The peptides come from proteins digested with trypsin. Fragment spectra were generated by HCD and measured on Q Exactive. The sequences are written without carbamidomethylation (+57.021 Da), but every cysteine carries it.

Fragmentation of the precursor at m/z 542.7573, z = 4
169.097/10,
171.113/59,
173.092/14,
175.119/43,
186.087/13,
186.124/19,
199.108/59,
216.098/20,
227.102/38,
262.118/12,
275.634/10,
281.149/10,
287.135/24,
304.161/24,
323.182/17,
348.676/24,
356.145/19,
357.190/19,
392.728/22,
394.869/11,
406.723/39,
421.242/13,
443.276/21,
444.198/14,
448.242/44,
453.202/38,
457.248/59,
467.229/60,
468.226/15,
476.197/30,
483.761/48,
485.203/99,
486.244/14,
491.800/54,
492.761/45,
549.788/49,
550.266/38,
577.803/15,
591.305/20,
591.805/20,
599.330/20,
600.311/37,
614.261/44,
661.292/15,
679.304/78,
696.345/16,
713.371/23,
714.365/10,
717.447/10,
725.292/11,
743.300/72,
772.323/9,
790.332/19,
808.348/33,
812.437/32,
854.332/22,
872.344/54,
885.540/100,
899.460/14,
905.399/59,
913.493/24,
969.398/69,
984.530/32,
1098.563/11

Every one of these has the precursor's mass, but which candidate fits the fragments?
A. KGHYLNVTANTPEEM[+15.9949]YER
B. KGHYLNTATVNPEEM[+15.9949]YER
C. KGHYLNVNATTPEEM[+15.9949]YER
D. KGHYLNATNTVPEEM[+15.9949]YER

KGHYLNVTANTPEEM[+15.9949]YER, candidate A. The b and y ions that match come to 23 for A, 15 for B, 19 for C and 15 for D.

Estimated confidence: 0.99
Peak assignments: 169.097 b2-NH3 | 171.113 internal-TP-CO | 173.092 internal-TA | 175.119 y1 | 186.087 internal-AN | 186.124 b2 | 199.108 internal-TP | 216.098 internal-NT | 227.102 internal-PE | 287.135 y2-NH3 | 304.161 y2 | 323.182 b3 | 348.676 b6-NH3++ | 356.145 internal-PEE | 357.190 b6++ | 406.723 b7++ | 448.242 b8-H2O++ | 453.202 y7-CH4SO++ | 457.248 b8++ | 467.229 y3 | 476.197 y7-H2O++ | 483.761 b9-H2O++ | 485.203 y7++ | 486.244 b4 | 492.761 b9++ | 549.788 b10++ | 591.305 b11-H2O++ | 591.805 b11-NH3++ | 599.330 b5 | 600.311 b11++ | 614.261 y4 | 679.304 y5-CH4SO | 696.345 b6-NH3 | 713.371 b6 | 725.292 y5-H2O | 743.300 y5 | 808.348 y6-CH4SO | 812.437 b7 | 854.332 y6-H2O | 872.344 y6 | 905.399 y7-CH4SO | 913.493 b8 | 969.398 y7 | 984.530 b9 | 1098.563 b10